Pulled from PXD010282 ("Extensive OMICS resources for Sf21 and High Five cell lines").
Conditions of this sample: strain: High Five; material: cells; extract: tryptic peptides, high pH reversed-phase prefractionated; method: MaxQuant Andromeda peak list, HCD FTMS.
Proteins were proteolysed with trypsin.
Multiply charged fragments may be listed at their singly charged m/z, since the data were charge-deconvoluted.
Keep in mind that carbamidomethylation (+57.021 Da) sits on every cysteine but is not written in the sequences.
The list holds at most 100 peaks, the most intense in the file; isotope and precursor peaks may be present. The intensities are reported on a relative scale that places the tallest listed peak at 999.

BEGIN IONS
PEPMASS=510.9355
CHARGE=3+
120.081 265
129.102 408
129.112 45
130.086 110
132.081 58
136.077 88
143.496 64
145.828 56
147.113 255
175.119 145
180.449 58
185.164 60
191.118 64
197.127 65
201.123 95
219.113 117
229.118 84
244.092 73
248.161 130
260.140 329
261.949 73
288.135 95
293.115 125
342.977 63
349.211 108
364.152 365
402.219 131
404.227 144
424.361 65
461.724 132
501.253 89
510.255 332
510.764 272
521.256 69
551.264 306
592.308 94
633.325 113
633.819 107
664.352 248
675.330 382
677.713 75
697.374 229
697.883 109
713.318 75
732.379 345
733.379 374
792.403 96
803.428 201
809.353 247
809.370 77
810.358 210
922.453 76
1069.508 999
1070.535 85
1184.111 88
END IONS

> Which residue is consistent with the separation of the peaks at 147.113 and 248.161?
Peak-to-peak difference 101.048; matches threonine (T), residue mass 101.048.

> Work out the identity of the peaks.
147.113 y1 | 248.161 y2 | 349.211 y3 | 697.374 y12²⁺ | 809.353 b7 | 922.453 b8 | 461.724 b8²⁺ | 1069.508 b9 | 129.102 y1-H2O | 130.086 y1-NH3 | 633.325 b11-H2O²⁺ | 633.819 b11-NH3²⁺ | 120.081 imm F | 810.358 b7 isotope

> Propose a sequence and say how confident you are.
HGLDRDDIFITTK, probability 0.99

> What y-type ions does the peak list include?
y1, y2, y3 and y12.

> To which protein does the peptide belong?
Uncharacterized protein LOC113495977 (LOC113495977, A0A7E5VRM7, Trichoplusia ni), residues 76 to 88.

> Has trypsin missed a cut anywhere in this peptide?
Yes; the enzyme missed 1, after R5.